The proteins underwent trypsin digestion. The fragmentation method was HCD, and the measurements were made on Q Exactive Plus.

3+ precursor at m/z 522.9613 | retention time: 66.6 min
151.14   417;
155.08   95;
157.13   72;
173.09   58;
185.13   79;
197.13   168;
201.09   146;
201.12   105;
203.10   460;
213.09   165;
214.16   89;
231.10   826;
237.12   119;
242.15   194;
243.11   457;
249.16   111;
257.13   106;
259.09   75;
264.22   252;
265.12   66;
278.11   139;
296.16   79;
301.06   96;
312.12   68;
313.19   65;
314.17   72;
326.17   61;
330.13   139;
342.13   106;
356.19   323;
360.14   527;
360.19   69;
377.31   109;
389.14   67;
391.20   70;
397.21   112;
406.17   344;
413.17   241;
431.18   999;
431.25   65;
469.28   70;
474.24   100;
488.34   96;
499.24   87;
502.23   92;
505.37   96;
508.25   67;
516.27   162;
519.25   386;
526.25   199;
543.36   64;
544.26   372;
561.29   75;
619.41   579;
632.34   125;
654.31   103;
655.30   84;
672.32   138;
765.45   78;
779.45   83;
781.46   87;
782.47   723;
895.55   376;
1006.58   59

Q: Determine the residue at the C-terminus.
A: Lysine (K).

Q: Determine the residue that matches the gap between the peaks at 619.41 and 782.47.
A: The gap comes to 163.06. The residue that fits is tyrosine (Y), residue mass 163.06.

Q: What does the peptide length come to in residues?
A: Number of residues: 13.

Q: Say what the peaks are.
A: y1 = 151.14; y2 = 264.22; y3 = 377.31; y4 = 505.37; y5 = 619.41; y6 = 782.47; y7 = 895.55; b2 = 231.10; b3 = 360.14; b4 = 431.18; b5 = 544.26; b6 = 672.32; y4-NH3 = 488.34; y6-NH3 = 765.45; y8-NH3 = 1006.58; b2-H2O = 213.09; b3-H2O = 342.13; b4-H2O = 413.17; b5-H2O = 526.25; b6-H2O = 654.31; a2 = 203.10; a5 = 516.27; internal AL-CO = 157.13; internal EA-CO = 173.09; internal AL = 185.13; internal EA = 201.09; internal LQ-CO = 214.16; internal LQ = 242.15; internal NQ = 243.11; internal EE = 259.09; internal YN = 278.11; internal EAL-H2O = 296.16; internal EEA-H2O = 312.12; internal ALQ = 313.19; internal EAL = 314.17; internal EEA = 330.13; internal NQI = 356.19; internal LYN = 391.20; internal YNQ = 406.17; internal NQII = 469.28; internal QLYN = 519.25

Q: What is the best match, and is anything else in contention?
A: TEEALQLYNQIIK[+4.0251] (secure, 99%)

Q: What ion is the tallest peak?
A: m/z 431.18 is labelled b4, which refers to the first 4 residues (TEEA), charge 1+.

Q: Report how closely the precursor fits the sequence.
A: Calculation gives m/z 522.9607, hence an error of +1.1 ppm.

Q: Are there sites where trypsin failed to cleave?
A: There are none.